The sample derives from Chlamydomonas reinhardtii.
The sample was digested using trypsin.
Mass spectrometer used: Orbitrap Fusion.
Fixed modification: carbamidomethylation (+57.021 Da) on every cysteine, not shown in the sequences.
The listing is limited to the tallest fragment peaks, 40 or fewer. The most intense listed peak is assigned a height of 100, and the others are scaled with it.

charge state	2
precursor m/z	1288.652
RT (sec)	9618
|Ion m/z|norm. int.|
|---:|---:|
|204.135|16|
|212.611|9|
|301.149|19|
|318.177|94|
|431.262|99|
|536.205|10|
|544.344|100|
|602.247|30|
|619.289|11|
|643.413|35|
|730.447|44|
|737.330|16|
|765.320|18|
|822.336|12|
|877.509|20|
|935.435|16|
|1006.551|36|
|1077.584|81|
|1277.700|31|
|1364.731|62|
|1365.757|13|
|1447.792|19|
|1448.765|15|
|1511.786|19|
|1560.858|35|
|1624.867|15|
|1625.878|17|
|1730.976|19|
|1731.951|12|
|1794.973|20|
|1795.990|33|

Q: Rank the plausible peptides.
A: FVGSNNYGLLM(+15.99)STVAEFSVIINGK
Conf.: confident
Other possibilities: none

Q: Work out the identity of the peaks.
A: y2 (204.135) | y3-NH3 (301.149) | y3 (318.177) | y4 (431.262) | y5 (544.344) | b6-NH3 (602.247) | b6 (619.289) | y6 (643.413) | y7 (730.447) | b7-NH3 (765.320) | b8-NH3 (822.336) | y8 (877.509) | b9-NH3 (935.435) | y9 (1006.551) | y10 (1077.584) | y12 (1277.700) | y13 (1364.731) | y14 (1511.786) | y15-CH4SO (1560.858) | y15 (1624.867) | y15 13C (1625.878) | y17-CH4SO (1730.976) | y17 (1794.973) | y17 13C (1795.990)

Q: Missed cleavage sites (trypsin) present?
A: Count: 0.

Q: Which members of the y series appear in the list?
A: y2, y3, y4, y5, y6, y7, y8, y9, y10, y12, y13, y14, y15 and y17.

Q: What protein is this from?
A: CBS domain-containing protein (CHLRE_12g528000v5, A8J5B8), residues 269 to 292; the same sequence is also encoded elsewhere (other genes: 1).